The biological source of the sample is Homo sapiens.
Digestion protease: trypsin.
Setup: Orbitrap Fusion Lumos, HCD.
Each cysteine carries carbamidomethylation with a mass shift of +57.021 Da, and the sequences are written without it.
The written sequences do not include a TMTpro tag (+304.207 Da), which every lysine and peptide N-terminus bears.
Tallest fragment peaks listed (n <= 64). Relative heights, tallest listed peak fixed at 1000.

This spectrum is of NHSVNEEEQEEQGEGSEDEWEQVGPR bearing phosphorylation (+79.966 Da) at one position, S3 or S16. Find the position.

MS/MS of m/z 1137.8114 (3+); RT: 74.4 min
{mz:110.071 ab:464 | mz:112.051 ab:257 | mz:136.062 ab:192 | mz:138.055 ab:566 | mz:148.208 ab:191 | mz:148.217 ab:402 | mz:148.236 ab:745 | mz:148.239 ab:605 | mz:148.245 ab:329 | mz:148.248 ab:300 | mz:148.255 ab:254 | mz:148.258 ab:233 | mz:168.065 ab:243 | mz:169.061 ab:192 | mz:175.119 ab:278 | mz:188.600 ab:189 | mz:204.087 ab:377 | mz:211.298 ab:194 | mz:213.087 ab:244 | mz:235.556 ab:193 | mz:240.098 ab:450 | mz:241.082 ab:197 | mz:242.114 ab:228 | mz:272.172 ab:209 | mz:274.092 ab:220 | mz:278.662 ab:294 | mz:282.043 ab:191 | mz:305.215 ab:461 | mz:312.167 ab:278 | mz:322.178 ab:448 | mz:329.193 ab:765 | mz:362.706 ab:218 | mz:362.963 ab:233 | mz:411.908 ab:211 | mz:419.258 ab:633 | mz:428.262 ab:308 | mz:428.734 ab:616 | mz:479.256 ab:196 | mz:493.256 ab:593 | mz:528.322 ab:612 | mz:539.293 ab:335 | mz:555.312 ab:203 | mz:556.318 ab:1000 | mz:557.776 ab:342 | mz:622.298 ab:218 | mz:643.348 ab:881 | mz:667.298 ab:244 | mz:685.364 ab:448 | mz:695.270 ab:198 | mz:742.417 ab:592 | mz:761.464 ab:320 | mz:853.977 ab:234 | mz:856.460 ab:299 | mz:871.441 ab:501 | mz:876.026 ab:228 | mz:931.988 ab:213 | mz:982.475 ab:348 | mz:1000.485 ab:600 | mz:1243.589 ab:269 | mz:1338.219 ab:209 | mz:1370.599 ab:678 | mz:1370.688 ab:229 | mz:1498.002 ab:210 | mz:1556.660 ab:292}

On the basis of b5++ at 428.734, b6++ at 493.256 and b3+ at 643.348, the site that fits is S16, not S3. The modified residue is S16: NHSVNEEEQEEQGEGS[+79.9663]EDEWEQVGPR.

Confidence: high
Peak assignments: 110.071 -> imm(H), 175.119 -> y1+, 272.172 -> y2+, 278.662 -> b2++, 305.215 -> tag ion, 312.167 -> y3-NH3+, 322.178 -> b3++, 329.193 -> y3+, 362.706 -> b4-H2O++, 419.258 -> b1+, 428.262 -> y4+, 428.734 -> b5++, 493.256 -> b6++, 528.322 -> a2+, 539.293 -> b2-NH3+, 556.318 -> b2+, 557.776 -> b7++, 622.298 -> b8++, 643.348 -> b3+, 685.364 -> y6+, 742.417 -> b4+, 856.460 -> b5+, 871.441 -> y7+, 982.475 -> y8-H2O+, 1000.485 -> y8+, 1243.589 -> b8+, 1370.599 -> y12-H3PO4+, 1556.660 -> y14-H3PO4+